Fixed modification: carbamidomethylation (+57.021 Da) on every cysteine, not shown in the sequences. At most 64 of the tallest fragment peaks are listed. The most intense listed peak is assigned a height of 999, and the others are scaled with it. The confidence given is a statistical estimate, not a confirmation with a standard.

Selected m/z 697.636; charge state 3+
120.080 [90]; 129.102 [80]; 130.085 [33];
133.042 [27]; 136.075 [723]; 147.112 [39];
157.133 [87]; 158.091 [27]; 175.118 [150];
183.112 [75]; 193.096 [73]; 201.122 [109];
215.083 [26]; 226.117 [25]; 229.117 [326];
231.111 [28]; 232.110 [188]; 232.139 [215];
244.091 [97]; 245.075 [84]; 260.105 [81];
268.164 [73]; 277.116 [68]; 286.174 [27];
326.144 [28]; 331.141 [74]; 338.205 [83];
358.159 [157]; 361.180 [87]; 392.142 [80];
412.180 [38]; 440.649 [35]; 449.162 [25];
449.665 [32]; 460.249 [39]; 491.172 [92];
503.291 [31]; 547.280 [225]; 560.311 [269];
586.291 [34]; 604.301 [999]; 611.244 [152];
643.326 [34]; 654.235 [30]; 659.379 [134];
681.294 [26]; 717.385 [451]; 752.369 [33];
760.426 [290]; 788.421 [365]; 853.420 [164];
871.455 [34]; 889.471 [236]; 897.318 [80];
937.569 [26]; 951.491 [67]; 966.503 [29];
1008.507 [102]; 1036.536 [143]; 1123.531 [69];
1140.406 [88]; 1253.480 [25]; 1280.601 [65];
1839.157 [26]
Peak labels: [(604.301, "y6"), (136.075, "Imm-Y"), (717.385, "y7"), (788.421, "y8"), (229.117, "internal VE"), (547.280, "y5"), (232.139, "y2"), (232.110, "a2"), (175.118, "y1"), (201.122, "internal VE-28"), (1008.507, "y10"), (244.091, "internal NE"), (491.172, "b4"), (1140.406, "b10"), (361.180, "y3"), (260.105, "b2"), (897.318, "b7"), (331.141, "b3"), (1123.531, "y11"), (951.491, "y9"), (460.249, "y4"), (586.291, "y6-18"), (654.235, "b5"), (133.042, "a1"), (158.091, "y1-17")]
Top candidate: CVACYNEADGYAIGSVEGR
Conf.: 99%
Calculated monoisotopic mass: 2089.8833 Da
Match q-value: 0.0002
Neutral mass: 2089.886 Da
Residues the ladder does not order: C1-V2, N6-E7

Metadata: The biological material was derived from Saccharomyces cerevisiae. Sample conditions: strain: BY4742 derivative; material: purified oligosaccharyltransferase complex; genotype: OST3 complex only (ost6 deletion, OST3 overexpression, OST4-1D4 tag); extract: tryptic peptides, EndoH deglycosylated. enzyme=trypsin. Mass spectrometer Q Exactive, fragmentation HCD.